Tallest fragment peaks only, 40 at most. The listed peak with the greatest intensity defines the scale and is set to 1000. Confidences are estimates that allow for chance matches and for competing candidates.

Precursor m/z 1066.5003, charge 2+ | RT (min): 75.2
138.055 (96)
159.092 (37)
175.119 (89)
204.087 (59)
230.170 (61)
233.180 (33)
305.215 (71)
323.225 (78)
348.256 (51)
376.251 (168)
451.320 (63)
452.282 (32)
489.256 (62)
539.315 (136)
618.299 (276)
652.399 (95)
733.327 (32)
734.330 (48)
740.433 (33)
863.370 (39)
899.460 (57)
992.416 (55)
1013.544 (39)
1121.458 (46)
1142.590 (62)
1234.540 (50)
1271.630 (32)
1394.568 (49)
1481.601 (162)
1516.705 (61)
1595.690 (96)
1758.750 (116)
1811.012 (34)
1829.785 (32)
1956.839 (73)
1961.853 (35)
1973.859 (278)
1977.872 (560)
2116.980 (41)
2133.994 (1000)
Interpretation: [TMTpro]-AYLSC[Carbamidomethyl]LEEEDEWQR [near certain, 99%]
Theoretical neutral mass: 2130.9853 Da
Bonds covered: 8 of 13
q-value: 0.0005
From protein: Coiled-coil domain-containing protein 127 (Ccdc127, Q6PEB9)
Residues: 140-153
Stretches of unproven order: S4-C5, L6-E9, W12-Q13
Peak labels: 175.119 y(1); 489.256 y(3); 618.299 y(4); 733.327 y(5); 376.251 b(1); 539.315 b(2); 652.399 b(3); 899.460 b(5); 348.256 a(1); 159.092 immonium W; 305.215 whole tag

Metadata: The origin of the sample is Rattus norvegicus. Sample conditions: material: hippocampus; time: young adult (8 weeks old at start); tmt mix: ethanol gavage and water gavage rats; fraction: 13. For digestion, trypsin was used. What were the spectra measured on? Q Exactive HF.